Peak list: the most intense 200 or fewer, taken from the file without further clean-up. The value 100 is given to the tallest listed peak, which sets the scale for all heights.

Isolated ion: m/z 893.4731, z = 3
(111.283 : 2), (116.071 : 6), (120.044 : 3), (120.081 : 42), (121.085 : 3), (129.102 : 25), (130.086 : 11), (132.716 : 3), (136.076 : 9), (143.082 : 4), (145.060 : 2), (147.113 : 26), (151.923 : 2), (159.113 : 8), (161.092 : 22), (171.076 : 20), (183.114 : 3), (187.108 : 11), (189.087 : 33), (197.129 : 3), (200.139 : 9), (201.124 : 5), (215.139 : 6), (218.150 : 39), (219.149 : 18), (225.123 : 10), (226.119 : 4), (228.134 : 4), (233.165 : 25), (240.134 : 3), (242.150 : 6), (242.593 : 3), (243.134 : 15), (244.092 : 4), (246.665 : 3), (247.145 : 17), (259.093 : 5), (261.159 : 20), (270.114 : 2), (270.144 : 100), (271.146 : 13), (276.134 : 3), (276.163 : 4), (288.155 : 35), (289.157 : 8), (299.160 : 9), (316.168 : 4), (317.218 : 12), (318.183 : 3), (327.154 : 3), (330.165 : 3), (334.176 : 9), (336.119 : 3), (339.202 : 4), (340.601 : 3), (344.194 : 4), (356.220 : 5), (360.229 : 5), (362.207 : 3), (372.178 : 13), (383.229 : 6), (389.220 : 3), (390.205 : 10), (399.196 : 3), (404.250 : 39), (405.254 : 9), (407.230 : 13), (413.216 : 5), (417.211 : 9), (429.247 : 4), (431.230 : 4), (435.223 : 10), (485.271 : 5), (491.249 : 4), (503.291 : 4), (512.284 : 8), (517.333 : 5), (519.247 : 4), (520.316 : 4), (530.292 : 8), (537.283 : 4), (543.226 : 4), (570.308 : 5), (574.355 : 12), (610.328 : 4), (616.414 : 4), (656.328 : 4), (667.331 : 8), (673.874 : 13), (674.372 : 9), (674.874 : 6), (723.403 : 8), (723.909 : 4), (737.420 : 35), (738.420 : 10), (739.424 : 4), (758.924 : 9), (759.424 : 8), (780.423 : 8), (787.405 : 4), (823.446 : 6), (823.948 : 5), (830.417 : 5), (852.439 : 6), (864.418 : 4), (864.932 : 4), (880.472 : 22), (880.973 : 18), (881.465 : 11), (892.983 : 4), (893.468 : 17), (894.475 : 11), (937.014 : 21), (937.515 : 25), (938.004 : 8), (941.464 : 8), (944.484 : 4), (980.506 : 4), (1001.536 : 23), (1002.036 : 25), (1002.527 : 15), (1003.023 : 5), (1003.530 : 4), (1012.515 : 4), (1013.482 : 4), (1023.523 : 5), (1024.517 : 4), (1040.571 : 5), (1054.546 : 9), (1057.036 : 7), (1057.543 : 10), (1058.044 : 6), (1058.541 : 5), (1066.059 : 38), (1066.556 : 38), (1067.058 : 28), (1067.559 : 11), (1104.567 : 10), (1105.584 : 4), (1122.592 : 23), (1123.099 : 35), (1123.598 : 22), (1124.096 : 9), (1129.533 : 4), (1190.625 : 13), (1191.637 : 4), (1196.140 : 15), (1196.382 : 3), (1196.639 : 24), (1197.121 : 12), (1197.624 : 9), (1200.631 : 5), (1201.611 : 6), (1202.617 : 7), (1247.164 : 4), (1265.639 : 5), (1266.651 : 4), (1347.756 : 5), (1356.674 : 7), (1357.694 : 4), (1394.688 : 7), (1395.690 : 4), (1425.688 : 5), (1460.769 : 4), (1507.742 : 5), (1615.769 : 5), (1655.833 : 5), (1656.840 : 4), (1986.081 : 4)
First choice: TSVFLEELNEAVRPLQDYGISVAK
Match confidence: confident
Modified residues: none; Calculated mass: 2677.3963 Da; Mass error: +0.4 ppm; Backbone bonds with an ion: 21 of 23; Protein match: Thioredoxin domain-containing protein 16 (TXNDC16, Q9P2K2); Residues: 58-81; Precursor neutral mass: 2677.397 Da
Marked peaks: {"270.144": "b3-H2O", "120.081": "imm. F", "404.250": "y4", "218.150": "y2", "1066.556": "y19²⁺+i", "1066.059": "y19²⁺", "288.155": "b3", "737.420": "y7", "1123.099": "y20²⁺+i", "189.087": "b2", "1067.058": "y19²⁺+2i", "147.113": "y1", "129.102": "y1-H2O", "233.165": "FL-CO internal", "937.515": "y17²⁺+i", "1002.036": "y18²⁺+i", "1196.639": "y21²⁺+i", "1122.592": "y20²⁺", "1001.536": "y18²⁺", "1123.598": "y20²⁺+2i", "880.472": "y16²⁺", "161.092": "a2", "937.014": "y17²⁺", "171.076": "b2-H2O", "261.159": "FL internal", "219.149": "VF-CO internal", "880.973": "y16²⁺+i", "893.468": "prec³⁺", "247.145": "VF internal", "1196.140": "y21²⁺", "243.134": "LE internal", "271.146": "b3-H2O+i", "673.874": "y12²⁺", "372.178": "LEE internal", "407.230": "a4", "1190.625": "y11", "317.218": "y3", "574.355": "y6", "187.108": "SV internal", "1067.559": "y19²⁺+3i", "130.086": "y1-NH3", "435.223": "b4", "1057.543": "y19-NH3²⁺", "738.420": "y7+i", "390.205": "FLE internal", "225.123": "LE-H2O internal", "334.176": "SVF internal", "758.924": "y14²⁺", "136.076": "imm. Y", "674.372": "y12²⁺+i", "417.211": "b4-H2O", "405.254": "y4+i", "1124.096": "y20²⁺+3i", "200.139": "y2-H2O", "159.113": "y3²⁺", "289.157": "b3+i", "530.292": "b5-H2O", "759.424": "y14²⁺+i", "723.403": "y13²⁺", "1057.036": "y19-H2O²⁺", "242.150": "LQ internal", "215.139": "LE-CO internal", "823.446": "y15²⁺", "1058.044": "y19-NH3²⁺+i", "852.439": "y8", "674.874": "y12²⁺+2i", "259.093": "EE internal", "517.333": "y5", "1058.541": "y19-NH3²⁺+2i", "360.229": "VFL internal", "823.948": "y15²⁺+i", "201.124": "y2-NH3", "1191.637": "y11+i", "316.168": "SVF-H2O internal", "244.092": "NE internal", "228.134": "LN internal", "723.909": "y13²⁺+i", "739.424": "y7+2i", "519.247": "FLEE internal", "980.506": "y9", "339.202": "PLQ internal", "336.119": "DYG internal", "121.085": "imm. F+i"}

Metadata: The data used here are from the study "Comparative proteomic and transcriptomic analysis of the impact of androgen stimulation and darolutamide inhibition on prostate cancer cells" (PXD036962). The origin of the sample is Homo sapiens. The peptides result from digestion with trypsin. Setup: Q Exactive Plus, HCD.